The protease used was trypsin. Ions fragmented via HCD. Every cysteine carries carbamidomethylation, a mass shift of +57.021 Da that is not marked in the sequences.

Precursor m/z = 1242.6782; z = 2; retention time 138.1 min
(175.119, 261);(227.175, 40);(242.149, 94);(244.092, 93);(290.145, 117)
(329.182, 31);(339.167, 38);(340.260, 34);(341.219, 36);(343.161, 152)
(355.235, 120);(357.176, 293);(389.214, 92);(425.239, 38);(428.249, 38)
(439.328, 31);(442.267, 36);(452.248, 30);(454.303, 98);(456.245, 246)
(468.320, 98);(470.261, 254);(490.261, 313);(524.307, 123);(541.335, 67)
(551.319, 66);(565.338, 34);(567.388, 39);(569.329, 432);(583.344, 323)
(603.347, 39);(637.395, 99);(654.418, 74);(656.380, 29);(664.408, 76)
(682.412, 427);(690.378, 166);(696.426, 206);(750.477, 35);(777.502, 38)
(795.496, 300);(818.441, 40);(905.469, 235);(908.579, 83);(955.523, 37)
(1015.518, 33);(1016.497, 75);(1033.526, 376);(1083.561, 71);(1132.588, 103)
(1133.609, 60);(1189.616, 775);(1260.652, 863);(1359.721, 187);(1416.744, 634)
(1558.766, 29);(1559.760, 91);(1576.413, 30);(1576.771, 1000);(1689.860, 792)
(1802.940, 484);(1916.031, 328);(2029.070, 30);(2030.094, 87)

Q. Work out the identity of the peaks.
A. 175.119 = y1, 290.145 = y2, 389.214 = y3, 490.261 = y4, 603.347 = y5, 690.378 = y6, 818.441 = y7, 905.469 = y8, 1033.526 = y9, 1132.588 = y10, 1189.616 = y11, 1260.652 = y12, 1359.721 = y13, 1416.744 = y14, 1576.771 = y15, 1689.860 = y16, 1802.940 = y17, 1916.031 = y18, 456.245 = b5, 569.329 = b6, 682.412 = b7, 795.496 = b8, 908.579 = b9, 1015.518 = y9-H2O, 1016.497 = y9-NH3, 1558.766 = y15-H2O, 1559.760 = y15-NH3, 551.319 = b6-H2O, 664.408 = b7-H2O, 428.249 = a5, 541.335 = a6, 654.418 = a7, 227.175 = int(IL), 242.149 = int(GAI), 244.092 = int(DGA), 329.182 = int(QSI), 340.260 = int(ILL), 355.235 = int(GAIL), 357.176 = int(LDGA)

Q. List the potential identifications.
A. VLDGAILLLCGVAGVQSQSITVDR, probability 99%

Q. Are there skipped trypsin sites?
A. No site was missed.

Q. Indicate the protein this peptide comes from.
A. Elongation factor G 2 (fusA2, Q6MP77, Bdellovibrio bacteriovorus), residues 101 to 124.

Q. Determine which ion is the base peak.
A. The peak at m/z 1576.771 is assigned to y15, which represents the last 15 residues (CGVAGVQSQSITVDR), charge 1+.